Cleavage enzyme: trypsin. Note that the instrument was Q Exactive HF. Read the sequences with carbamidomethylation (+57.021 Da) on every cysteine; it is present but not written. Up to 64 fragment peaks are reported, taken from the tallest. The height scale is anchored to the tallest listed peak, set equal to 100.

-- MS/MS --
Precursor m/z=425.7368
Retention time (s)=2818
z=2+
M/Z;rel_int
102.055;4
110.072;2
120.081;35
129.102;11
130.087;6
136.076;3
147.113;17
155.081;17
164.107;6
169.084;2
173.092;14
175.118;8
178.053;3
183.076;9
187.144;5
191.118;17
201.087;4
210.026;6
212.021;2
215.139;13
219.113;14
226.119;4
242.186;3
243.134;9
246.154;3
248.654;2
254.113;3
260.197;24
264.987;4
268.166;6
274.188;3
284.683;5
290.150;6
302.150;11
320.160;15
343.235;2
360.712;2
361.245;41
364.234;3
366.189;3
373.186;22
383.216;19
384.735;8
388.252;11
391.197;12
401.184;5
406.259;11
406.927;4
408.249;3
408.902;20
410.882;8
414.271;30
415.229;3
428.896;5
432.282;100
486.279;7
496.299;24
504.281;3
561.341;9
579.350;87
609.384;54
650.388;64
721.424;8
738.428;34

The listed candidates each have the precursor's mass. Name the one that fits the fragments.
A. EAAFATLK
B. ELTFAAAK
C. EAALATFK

Result: A, EAAFATLK. Matching b and y ions: 8 for A, 3 for B and 5 for C.

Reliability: 0.99
Ions assigned: a1 102.055; immonium F 120.081; y1-H2O 129.102; y1-NH3 130.087; y1 147.113; a2 173.092; b2-H2O 183.076; internal TL-CO 187.144; internal AF-CO 191.118; b2 201.087; internal TL 215.139; internal AF 219.113; y2-H2O 242.186; b3-H2O 254.113; y2 260.197; internal AAF 290.150; internal FAT-H2O 302.150; internal FAT 320.160; y3-H2O 343.235; y3 361.245; internal AFAT 391.197; b4-H2O 401.184; y4-H2O 414.271; y4 432.282; y5-H2O 561.341; y5 579.350; y6 650.388; y7 721.424